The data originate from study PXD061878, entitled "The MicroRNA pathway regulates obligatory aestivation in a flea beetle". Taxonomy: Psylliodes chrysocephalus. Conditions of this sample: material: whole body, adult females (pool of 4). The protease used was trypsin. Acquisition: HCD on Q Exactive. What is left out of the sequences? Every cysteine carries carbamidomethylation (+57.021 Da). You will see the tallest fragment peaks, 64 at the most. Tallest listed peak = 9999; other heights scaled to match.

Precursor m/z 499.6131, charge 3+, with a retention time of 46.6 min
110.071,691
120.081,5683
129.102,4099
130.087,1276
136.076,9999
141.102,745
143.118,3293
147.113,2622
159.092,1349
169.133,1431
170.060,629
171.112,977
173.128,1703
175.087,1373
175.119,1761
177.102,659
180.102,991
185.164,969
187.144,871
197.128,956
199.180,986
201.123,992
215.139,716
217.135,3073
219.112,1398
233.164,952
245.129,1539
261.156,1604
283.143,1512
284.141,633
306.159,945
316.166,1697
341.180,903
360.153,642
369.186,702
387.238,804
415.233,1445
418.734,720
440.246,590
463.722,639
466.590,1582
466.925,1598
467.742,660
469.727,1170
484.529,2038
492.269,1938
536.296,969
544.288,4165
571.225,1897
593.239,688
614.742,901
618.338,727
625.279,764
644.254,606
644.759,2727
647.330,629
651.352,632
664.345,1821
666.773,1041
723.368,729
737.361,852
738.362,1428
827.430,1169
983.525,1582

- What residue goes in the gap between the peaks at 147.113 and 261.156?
  Observed difference: 114.043. Matching residue: asparagine (N). Residue mass: 114.043.

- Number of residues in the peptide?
  The peptide is 13 residues long.

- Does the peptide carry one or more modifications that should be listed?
  Nope.

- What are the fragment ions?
  imm(F) at 120.081 | y4 at 544.288 | y1-18 at 129.102 | y1 at 147.113 | y8^2 at 492.269 | internal PFA at 316.166 | y2 at 261.156 | y12^3 iso1 at 466.925 | y12^3 at 466.590 | y8 at 983.525 | b4 at 415.233 | a2 at 169.133 | imm(W) at 159.092 | y1-17 at 130.087 | b2 at 197.128 | internal PDK at 341.180 | a4 at 387.238 | b8-18^2 at 418.734

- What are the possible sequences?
  VPFAVPDKVPWNK, probability 99%